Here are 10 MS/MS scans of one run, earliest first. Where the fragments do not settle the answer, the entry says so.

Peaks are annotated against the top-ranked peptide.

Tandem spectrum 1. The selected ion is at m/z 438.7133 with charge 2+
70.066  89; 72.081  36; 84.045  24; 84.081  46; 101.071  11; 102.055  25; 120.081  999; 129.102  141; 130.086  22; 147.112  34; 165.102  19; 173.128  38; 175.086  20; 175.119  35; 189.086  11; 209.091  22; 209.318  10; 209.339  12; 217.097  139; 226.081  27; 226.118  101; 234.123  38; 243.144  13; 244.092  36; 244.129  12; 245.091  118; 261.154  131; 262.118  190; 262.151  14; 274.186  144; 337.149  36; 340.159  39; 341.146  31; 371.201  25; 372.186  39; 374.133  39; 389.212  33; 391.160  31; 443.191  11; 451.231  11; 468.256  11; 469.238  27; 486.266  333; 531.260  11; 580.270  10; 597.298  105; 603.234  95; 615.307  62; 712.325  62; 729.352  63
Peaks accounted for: y1 +K at 147.112 | y2 +N at 261.154 | y3 +Q at 389.212 | y4 +P at 486.266 | y5 +E at 615.307 | y6 +N at 729.352 | b2 +FN at 262.118 | b3 +E at 391.160 | y1-H2O at 129.102 | y1-NH3 at 130.086 | y2-H2O at 243.144 | y2-NH3 at 244.129 | y3-H2O at 371.201 | y3-NH3 at 372.186 | y4-H2O at 468.256 | y4-NH3 at 469.238 | y5-H2O at 597.298 | y6-NH3 at 712.325 | b2-NH3 at 245.091 | b3-NH3 at 374.133 | a2 at 234.123 | internal NE-H2O at 226.081 | internal PQ at 226.118 | internal NE at 244.092 | internal PQN at 340.159 | internal NEP at 341.146 | immonium P at 70.066 | immonium E-H2O at 84.045 | immonium K-NH3 at 84.081 | immonium Q at 101.071 | immonium E at 102.055 | immonium F at 120.081
Candidate peptides:
- FNEPQNK (0.99)
PTMs: none
Formula: C38H57N11O13
Error: -1.9 ppm
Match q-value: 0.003
Protein: Uncharacterized protein (RAM_01195, A0A9R0NQE9)
Measured neutral mass: 875.412 Da

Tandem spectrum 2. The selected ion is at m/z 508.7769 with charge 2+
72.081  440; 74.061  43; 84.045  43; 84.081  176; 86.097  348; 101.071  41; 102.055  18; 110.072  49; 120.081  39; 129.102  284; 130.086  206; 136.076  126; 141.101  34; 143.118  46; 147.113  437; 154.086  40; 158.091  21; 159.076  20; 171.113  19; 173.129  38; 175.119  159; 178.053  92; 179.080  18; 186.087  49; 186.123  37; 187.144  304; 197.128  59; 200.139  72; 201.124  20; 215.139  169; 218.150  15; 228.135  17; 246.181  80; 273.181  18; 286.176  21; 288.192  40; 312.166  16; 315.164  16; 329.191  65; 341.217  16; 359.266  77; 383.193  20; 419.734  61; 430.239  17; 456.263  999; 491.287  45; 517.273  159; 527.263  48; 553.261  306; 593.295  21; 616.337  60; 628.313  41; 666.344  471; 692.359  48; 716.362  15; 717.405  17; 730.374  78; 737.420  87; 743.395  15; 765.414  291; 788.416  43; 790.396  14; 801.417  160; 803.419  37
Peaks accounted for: y1 +R at 175.119 | y3 +PG at 329.191 | y4 +T at 430.239 | y5 +S at 517.273 | y6 +V at 616.337 | y7 +N at 730.374 | y8 +A at 801.417 | b2 +TL at 215.139 | b3 +A at 286.176 | y1-NH3 at 158.091 | y3-NH3 at 312.166 | b2-H2O at 197.128 | b4-NH3 at 383.193 | a1 at 74.061 | a2 at 187.144 | immonium V at 72.081 | immonium L/I at 86.097
Candidate peptides:
- TLANVSTPGR via the M+1 peak (0.90)
PTMs: none
Formula: C42H74N14O15
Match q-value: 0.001
Protein: IucA/IucC family protein (RAM_13695, A0A9R0NV75)
Measured neutral mass: 1015.539 Da (M+1 peak)

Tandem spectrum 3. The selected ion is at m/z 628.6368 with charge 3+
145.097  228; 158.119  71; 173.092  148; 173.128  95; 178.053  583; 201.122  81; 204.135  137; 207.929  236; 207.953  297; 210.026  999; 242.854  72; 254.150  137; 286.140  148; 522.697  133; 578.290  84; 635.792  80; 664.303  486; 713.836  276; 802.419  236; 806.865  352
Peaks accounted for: y2 +GK at 204.135 | y7 at 802.419 | y11 2+ at 635.792 | y12 2+ +G at 664.303 | y13 2+ +V at 713.836 | y15 2+ +GE at 806.865 | b2 +AT at 173.092 | b3-H2O at 254.150 | a2 at 145.097 | internal TV-CO at 173.128 | internal TV at 201.122 | internal VGE at 286.140
Candidate peptides:
- ATVGEVGN[Deamidated]SEHANINWGK (0.80)
Measured neutral mass: 1882.889 Da

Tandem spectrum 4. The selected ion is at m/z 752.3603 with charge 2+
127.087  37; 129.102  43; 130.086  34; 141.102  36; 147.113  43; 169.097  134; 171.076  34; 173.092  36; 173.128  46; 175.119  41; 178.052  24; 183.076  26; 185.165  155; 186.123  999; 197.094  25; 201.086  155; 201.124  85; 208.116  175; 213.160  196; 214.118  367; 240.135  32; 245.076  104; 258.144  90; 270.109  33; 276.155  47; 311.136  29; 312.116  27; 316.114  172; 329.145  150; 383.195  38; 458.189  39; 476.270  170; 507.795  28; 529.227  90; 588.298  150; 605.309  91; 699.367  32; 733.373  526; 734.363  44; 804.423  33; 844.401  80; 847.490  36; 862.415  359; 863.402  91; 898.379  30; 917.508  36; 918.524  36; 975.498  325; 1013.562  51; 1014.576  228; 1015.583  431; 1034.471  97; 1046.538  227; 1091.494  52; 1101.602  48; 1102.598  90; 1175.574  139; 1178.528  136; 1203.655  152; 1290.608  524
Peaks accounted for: y1 +K at 147.113 | y2 +E at 276.155 | y4 +TV at 476.270 | y5 +E at 605.309 | y7 +GA at 733.373 | y8 +E at 862.415 | y9 +L at 975.498 | y10 +A at 1046.538 | y11 +E at 1175.574 | y11 2+ at 588.298 | y12 +D at 1290.608 | b2 +NV at 214.118 | b3 +D at 329.145 | b4 +E at 458.189 | b5 +A at 529.227 | y1-H2O at 129.102 | y1-NH3 at 130.086 | y2-H2O at 258.144 | y8-H2O at 844.401 | b2-NH3 at 197.094 | b3-H2O at 311.136 | b3-NH3 at 312.116 | a2 at 186.123 | internal EA-CO at 173.092 | internal TV-CO at 173.128 | internal EA-H2O at 183.076 | internal EA at 201.086 | internal TV at 201.124 | internal DE at 245.076 | internal DEA at 316.114
Candidate peptides:
- NVDEALEGAETVEK (0.99)
PTMs: none
Formula: C62H102N16O27
Error: -2.6 ppm
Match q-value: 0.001
Protein: Acetyl-coenzyme A synthetase (acsA, A0A9R0P7A7)
Measured neutral mass: 1502.706 Da

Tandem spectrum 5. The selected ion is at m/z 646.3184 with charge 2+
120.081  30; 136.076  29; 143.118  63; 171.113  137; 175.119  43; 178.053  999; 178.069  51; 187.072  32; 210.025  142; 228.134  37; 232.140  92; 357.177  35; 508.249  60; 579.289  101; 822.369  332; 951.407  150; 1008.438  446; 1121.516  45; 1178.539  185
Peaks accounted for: y1 +R at 175.119 | y2 +G at 232.140 | y4 +FE at 508.249 | y5 +A at 579.289 | y7 +GE[Carbamidomethyl] at 822.369 | y8 +E at 951.407 | y9 +G at 1008.438 | y10 +L at 1121.516 | y11 +G at 1178.539 | b2 +IG at 171.113 | a2 at 143.118 | internal GE at 187.072 | internal GLG at 228.134 | internal GLGE at 357.177 | immonium F at 120.081
Candidate peptides:
- IGLGEGE[Carbamidomethyl]AFEGR (0.70)
Measured neutral mass: 1290.622 Da

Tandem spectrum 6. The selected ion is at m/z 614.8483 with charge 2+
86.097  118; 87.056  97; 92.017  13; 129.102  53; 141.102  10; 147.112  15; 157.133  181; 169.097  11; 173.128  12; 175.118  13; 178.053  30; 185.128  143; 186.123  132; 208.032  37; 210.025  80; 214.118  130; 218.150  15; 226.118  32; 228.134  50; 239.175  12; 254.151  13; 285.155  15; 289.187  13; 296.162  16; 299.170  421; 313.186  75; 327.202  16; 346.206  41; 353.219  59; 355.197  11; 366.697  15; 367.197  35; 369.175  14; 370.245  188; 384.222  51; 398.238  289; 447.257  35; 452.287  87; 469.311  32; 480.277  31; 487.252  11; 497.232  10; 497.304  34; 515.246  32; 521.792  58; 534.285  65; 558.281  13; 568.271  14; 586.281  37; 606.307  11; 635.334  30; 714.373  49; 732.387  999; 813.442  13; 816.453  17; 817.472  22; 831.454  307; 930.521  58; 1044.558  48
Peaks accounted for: y1 +K at 147.112 | y2 +A at 218.150 | y3 +A at 289.187 | y4 +G at 346.206 | y5 +T at 447.257 | y6 +S at 534.285 | y7 +T at 635.334 | y8 +P at 732.387 | y8 2+ at 366.697 | y9 +V at 831.454 | y10 +V at 930.521 | y11 +N at 1044.558 | b2 +AL at 185.128 | b3 +N at 299.170 | b4 +V at 398.238 | b5 +V at 497.304 | y1-H2O at 129.102 | y8-H2O at 714.373 | y9-H2O at 813.442 | b5-NH3 at 480.277 | a2 at 157.133 | a4 at 370.245 | a5 at 469.311 | internal NV-CO at 186.123 | internal NV at 214.118 | internal LN at 228.134 | internal NVV at 313.186 | internal LNV at 327.202 | internal PTSTGA at 515.246 | immonium L/I at 86.097 | immonium N at 87.056
Candidate peptides:
- ALNVVPTSTGAAK (0.99)
PTMs: none
Formula: C53H93N15O18
Error: -0.2 ppm
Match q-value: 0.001
Protein: Glyceraldehyde-3-phosphate dehydrogenase (RAM_14220, A0A9R0NVE4)
Measured neutral mass: 1227.682 Da

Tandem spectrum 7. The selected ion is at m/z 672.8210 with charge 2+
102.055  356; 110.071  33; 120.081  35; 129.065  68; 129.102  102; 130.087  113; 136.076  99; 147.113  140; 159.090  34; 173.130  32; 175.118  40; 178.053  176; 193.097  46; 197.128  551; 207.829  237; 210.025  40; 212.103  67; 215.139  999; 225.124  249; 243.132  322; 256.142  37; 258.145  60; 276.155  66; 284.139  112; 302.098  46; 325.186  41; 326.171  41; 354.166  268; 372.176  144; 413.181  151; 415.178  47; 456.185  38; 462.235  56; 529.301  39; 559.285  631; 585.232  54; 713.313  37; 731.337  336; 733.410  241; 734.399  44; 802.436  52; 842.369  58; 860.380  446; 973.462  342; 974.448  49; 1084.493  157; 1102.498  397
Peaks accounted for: y1 +K at 147.113 | y2 +E at 276.155 | y3 +W at 462.235 | y4 +P at 559.285 | y5 +D[Carbamidomethyl] at 731.337 | y6 +E at 860.380 | y7 +L at 973.462 | y8 +E at 1102.498 | b2 +EI at 243.132 | b3 +E at 372.176 | y1-H2O at 129.102 | y1-NH3 at 130.087 | y2-H2O at 258.145 | y5-H2O at 713.313 | y6-H2O at 842.369 | y8-H2O at 1084.493 | b2-H2O at 225.124 | b3-H2O at 354.166 | a1 at 102.055 | a2 at 215.139 | internal PW-CO at 256.142 | internal PW at 284.139 | internal ED[Carbamidomethyl] at 302.098 | internal PWE at 413.181 | internal D[Carbamidomethyl]PW at 456.185 | internal ED[Carbamidomethyl]PW at 585.232 | immonium W at 159.090
Candidate peptides:
- EIELED[Carbamidomethyl]PWEK (0.75)
Measured neutral mass: 1343.627 Da

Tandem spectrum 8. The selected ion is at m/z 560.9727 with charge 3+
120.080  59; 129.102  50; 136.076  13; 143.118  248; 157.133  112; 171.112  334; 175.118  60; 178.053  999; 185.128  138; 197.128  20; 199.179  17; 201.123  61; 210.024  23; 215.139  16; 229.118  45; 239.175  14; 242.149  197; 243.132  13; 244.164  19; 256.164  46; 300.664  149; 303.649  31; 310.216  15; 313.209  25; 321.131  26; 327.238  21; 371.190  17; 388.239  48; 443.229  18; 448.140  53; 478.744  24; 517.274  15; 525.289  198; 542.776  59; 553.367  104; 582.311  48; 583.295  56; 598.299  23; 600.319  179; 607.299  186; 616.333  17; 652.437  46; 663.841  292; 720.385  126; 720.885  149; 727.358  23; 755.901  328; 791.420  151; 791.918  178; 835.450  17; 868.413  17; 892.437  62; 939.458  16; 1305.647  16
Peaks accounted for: y1 +R at 175.118 | y4 +PD[Carbamidomethyl]R at 600.319 | y4 2+ at 300.664 | y7 2+ +GID at 443.229 | y8 2+ +A at 478.744 | y9 2+ +Q at 542.776 | y10 2+ +E at 607.299 | y11 2+ +L at 663.841 | y12 2+ +L at 720.385 | y13 2+ +A at 755.901 | y14 2+ +A at 791.420 | b2 +VA at 171.112 | b3 +A at 242.149 | y2-H2O at 313.209 | y3-H2O 2+ at 243.132 | y4-H2O at 582.311 | y4-NH3 at 583.295 | y8-NH3 at 939.458 | y10-H2O 2+ at 598.299 | a2 at 143.118 | internal AL-CO at 157.133 | internal AL at 185.128 | internal ID-CO at 201.123 | internal ID at 229.118 | internal AAL at 256.164 | internal LEQ at 371.190 | y12 2+ M+1 at 720.885 | y14 2+ M+1 at 791.918
Candidate peptides:
- VAALLEQAGIDPD[Carbamidomethyl]RR (0.65)
Measured neutral mass: 1679.896 Da

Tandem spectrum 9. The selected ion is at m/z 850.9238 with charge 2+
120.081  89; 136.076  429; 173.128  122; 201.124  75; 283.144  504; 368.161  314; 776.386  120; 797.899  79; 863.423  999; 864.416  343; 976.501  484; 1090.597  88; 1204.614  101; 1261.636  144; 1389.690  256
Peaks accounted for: y7 at 776.386 | y8 +S at 863.423 | y9 +I at 976.501 | y11 +DL at 1204.614 | y12 +G at 1261.636 | y14 +GA at 1389.690 | b3 +YFG at 368.161 | a2 at 283.144 | internal IS-CO at 173.128 | internal IS at 201.124 | immonium F at 120.081 | immonium Y at 136.076
Candidate peptides:
- YFGAGDLISSATDLNR via the M+1 peak (0.90)
PTMs: none
Formula: C74H114N20O26
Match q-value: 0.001
Protein: Beta-lactamase class C (RAM_21525, A0A9R0NY54)
Measured neutral mass: 1699.833 Da (M+1 peak)

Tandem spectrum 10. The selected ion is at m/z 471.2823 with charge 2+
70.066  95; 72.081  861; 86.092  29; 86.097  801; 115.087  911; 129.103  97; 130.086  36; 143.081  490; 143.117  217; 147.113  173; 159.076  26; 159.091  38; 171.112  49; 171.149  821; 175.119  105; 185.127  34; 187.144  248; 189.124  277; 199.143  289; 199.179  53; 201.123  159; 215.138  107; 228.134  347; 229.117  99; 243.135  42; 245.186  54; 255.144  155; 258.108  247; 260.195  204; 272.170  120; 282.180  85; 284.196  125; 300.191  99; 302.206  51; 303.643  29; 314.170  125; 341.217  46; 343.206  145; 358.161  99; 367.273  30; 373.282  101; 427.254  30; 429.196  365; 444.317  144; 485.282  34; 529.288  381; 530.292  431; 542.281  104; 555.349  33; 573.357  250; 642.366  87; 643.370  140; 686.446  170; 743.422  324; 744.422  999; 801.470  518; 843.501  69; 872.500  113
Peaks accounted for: y1 +R at 175.119 | y2 +P at 272.170 | y3 +A at 343.206 | y4 +W at 529.288 | y5 +L at 642.366 | y6 +T at 743.422 | b2 +VV at 199.143 | b3 +T at 300.191 | y2-NH3 at 255.144 | b3-H2O at 282.180 | a2 at 171.149 | immonium P at 70.066 | immonium V at 72.081 | immonium L/I at 86.097 | immonium W at 159.091
Candidate peptides:
- VVTLWAPR (0.99)
PTMs: none
Formula: C45H72N12O10
Error: +0.6 ppm
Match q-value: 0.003
Protein: Primosomal protein (RAM_04410, A0A9R0U695)
Measured neutral mass: 940.550 Da

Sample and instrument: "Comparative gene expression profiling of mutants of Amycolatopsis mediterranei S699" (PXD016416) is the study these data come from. Biological source: Amycolatopsis mediterranei S699. Cells lysed in SDS/DTT buffer with heat-freeze cycles and bead beating, acetone/TCA precipitation, trypsin digestion (in-solution or in-gel), nanoLC C18 reversed-phase with data-dependent MS/MS on an Orbitrap. Enzymatic digestion was performed using trypsin. Which instrument? Q Exactive.